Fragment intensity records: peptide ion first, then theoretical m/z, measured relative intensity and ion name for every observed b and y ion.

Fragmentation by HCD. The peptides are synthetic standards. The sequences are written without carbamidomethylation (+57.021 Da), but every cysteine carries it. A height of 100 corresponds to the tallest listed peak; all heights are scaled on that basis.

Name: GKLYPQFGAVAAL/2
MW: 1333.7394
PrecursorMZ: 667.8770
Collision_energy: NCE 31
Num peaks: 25
132.102 64 y1
186.124 21 b2
203.139 100 y2
274.176 19 y3
299.208 10 b3
373.245 3 y4
417.729 1 b7(2+)
446.240 17 b8(2+)
462.271 67 b4
481.758 35 b9(2+)
531.293 19 b10(2+)
559.324 3 b5
566.811 23 b11(2+)
602.330 11 b12(2+)
648.372 3 y7
687.382 8 b6
776.430 1 y8
834.451 13 b7
873.483 26 y9
891.472 7 b8
962.509 58 b9
1036.546 2 y10
1061.578 47 b10
1132.615 53 b11
1203.652 18 b12

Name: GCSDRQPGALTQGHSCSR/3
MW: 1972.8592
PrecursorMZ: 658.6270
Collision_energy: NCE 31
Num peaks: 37
175.119 7 y1
218.059 14 b2
262.151 4 y2
323.640 25 y5(2+)
352.151 13 y6(2+)
416.180 15 y7(2+)
422.182 10 y3
429.680 13 b8(2+)
465.198 51 b9(2+)
466.704 44 y8(2+)
509.214 40 y4
521.740 23 b10(2+)
523.246 16 y9(2+)
558.764 7 y10(2+)
572.264 25 b11(2+)
576.219 10 b5
635.802 22 y12(2+)
636.294 11 b12(2+)
646.273 40 y5
664.804 8 b13(2+)
703.294 100 y6
704.278 42 b6
733.334 9 b14(2+)
776.850 4 b15(2+)
777.881 6 y14(2+)
831.353 60 y7
835.395 5 y15(2+)
858.352 12 b8
878.911 25 y16(2+)
929.389 72 b9
932.400 61 y8
1042.474 39 b10
1045.484 14 y9
1116.521 6 y10
1143.521 14 b11
1271.580 6 b12
1328.601 15 b13

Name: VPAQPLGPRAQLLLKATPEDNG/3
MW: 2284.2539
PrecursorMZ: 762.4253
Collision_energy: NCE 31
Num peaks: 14
197.128 21 b2
268.166 19 b3
396.224 53 b4
493.277 1 b5
606.361 4 b6
663.382 5 b7
763.420 17 y14(2+)
811.947 11 y15(2+)
840.457 21 y16(2+)
896.999 7 y17(2+)
945.526 100 y18(2+)
1009.555 2 y19(2+)
1045.074 9 y20(2+)
1093.600 2 y21(2+)

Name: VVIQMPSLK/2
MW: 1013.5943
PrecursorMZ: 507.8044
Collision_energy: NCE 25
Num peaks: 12
147.113 4 y1
199.144 52 b2
312.228 5 b3
352.194 3 y6(2+)
408.736 50 y7(2+)
440.287 3 b4
444.282 14 y4
458.270 4 y8(2+)
575.322 22 y5
703.381 34 y6
816.465 100 y7
915.533 9 y8

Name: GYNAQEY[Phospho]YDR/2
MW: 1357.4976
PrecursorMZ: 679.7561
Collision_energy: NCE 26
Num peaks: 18
175.119 16 y1
221.092 42 b2
290.146 10 y2
335.135 61 b3
406.172 42 b4
453.209 23 y3
477.174 16 y6(2+)
512.692 17 y7(2+)
534.231 7 b5
569.714 50 y8(2+)
651.245 5 y9(2+)
696.239 56 y4
825.281 100 y5
906.303 1 b7
953.340 33 y6
1024.377 89 y7
1138.420 40 y8
1184.393 1 b9

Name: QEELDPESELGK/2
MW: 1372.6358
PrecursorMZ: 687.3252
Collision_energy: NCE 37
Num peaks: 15
147.113 13 y1
204.134 40 y2
258.108 16 b2
317.218 36 y3
380.198 14 y7(2+)
387.151 11 b3
446.261 9 y4
533.293 34 y5
615.262 1 b5
662.336 9 y6
759.388 100 y7
874.415 17 y8
987.499 5 y9
1116.542 6 y10
1245.584 1 y11

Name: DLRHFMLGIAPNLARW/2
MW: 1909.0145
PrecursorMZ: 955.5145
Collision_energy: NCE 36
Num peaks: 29
205.097 2 y1
361.198 2 y2
385.219 23 b3
432.235 2 y3
485.750 11 b8(2+)
522.278 4 b4
542.292 4 b9(2+)
577.811 6 b10(2+)
669.347 4 b5
683.358 4 b12(2+)
739.900 6 b13(2+)
756.415 11 y6
763.408 4 y13(2+)
800.387 2 b6
827.452 11 y7
841.459 6 y14(2+)
853.470 11 b15(2+)
898.001 100 y15(2+)
913.471 4 b7
940.536 4 y8
970.493 6 b8
997.558 19 y9
1083.577 9 b9
1110.642 11 y10
1154.614 13 b10
1241.682 13 y11
1365.710 2 b12
1388.751 9 y12
1525.810 6 y13